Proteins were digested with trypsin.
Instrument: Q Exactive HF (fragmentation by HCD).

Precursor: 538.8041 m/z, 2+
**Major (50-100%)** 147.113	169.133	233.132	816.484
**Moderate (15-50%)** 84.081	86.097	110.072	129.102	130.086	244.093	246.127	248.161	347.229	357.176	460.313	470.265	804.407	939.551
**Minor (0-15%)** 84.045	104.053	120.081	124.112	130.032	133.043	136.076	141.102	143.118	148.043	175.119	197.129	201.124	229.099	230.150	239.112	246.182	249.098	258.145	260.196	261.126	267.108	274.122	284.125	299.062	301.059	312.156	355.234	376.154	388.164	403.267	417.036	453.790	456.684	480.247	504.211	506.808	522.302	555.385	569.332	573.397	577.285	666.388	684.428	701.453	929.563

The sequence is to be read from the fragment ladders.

The 2+ precursor ion, m/z 538.8041, has neutral mass 1075.594 Da.

y ions: C-terminus first, starting mass water plus a proton (19.018):
y1 147.113: +128.095 = K
y2 248.161: +101.048 = T
y3 347.229: +99.068 = V
y4 460.313: +113.084 = L/I
y5 573.397: +113.084 = L/I
y6 701.453: +128.056 = Q
y7 816.484: +115.031 = D
y8 929.563: +113.079 = L/I
The last y ion falls 147.04 short of MH+, which corresponds to M(+15.99)

b ladder as read from the N-terminus, with a proton (1.007) as the base:
b2 261.126: +260.119 = possibly L/I + M(+15.99), or P + Y (order not shown)
b3 376.154: +115.028 = D
b4 504.211: +128.057 = Q

Result: M[+15.9949]IDQLLVTK, 1075.595 Da (calculated). Telling L from I takes more than these masses.

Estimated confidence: 99%
Fragment matches:
| m/z | ion |
|---|---|
| 84.045 | imm. Q-NH3 |
| 84.081 | imm. K-NH3 |
| 86.097 | imm. L/I |
| 104.053 | imm. M |
| 129.102 | y1-H2O+ |
| 130.086 | y1-NH3+ |
| 147.113 | y1+ |
| 197.129 | b2-CH4SO+ |
| 201.124 | int. VT |
| 230.150 | y2-H2O+ |
| 233.132 | a2+ |
| 244.093 | int. DQ |
| 248.161 | y2+ |
| 261.126 | b2+ |
| 312.156 | b3-CH4SO+ |
| 347.229 | y3+ |
| 355.234 | int. QLL |
| 357.176 | int. IDQ |
| 376.154 | b3+ |
| 460.313 | y4+ |
| 504.211 | b4+ |
| 506.808 | precursor-CH4SO++ |
| 555.385 | y5-H2O+ |
| 573.397 | y5+ |
| 684.428 | y6-NH3+ |
| 701.453 | y6+ |
| 816.484 | y7+ |
| 929.563 | y8+ |